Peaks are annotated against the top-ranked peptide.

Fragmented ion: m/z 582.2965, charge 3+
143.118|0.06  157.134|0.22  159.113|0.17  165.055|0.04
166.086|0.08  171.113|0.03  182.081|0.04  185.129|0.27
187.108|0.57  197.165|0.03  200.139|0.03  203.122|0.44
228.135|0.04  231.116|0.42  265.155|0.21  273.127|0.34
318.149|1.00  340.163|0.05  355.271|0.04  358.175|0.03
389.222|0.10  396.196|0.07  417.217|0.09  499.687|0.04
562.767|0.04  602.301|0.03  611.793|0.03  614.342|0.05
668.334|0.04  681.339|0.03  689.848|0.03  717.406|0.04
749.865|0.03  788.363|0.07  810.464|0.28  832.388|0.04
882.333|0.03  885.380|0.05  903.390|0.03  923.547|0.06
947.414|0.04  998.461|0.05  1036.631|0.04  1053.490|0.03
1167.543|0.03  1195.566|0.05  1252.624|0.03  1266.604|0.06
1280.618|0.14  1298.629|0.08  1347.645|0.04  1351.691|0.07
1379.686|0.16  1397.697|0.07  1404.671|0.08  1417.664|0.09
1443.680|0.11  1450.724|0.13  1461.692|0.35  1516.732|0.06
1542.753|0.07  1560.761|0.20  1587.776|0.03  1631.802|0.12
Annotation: 182.081 y1+, 602.301 y11++, 1347.645 y13+, 1404.671 y14+, 1461.692 y15+, 1560.761 y16+, 1631.802 y17+, 185.129 b2+, 1379.686 b15+, 1450.724 b16+, 1443.680 y15-H2O+, 1542.753 y16-H2O+, 681.339 b15-H2O++, 157.134 a2+, 1351.691 a15+, 228.135 int. AVG
Proposed sequence: IAVGGGSVIDTTKAAALY and a calcium ion in place of two protons (+37.947 Da), position not fixed by the fragments (0.90)
Protein: Hydroxyacid-oxoacid transhydrogenase, mitochondrial (hphd-1, Q9U2M4)
Taxon: Caenorhabditis elegans
Observed mass: 1743.868 Da

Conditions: Sampled organism(s): Caenorhabditis elegans. The sample: strain: syp-4::ha(ie29); gfp::cosa-1(meIs8); genotype: HA-tagged SYP-4, GFP-tagged COSA-1; material: meiotic nuclei from germline; time: young adult (48 hours after L1); medium: peptone-enriched nematode growth medium with E. coli OP50; treatment: bait: anti-HA antibody (SYP-4::HA); extract: anti-HA immunoprecipitation, in-gel digestion. The digestion used chymotrypsin.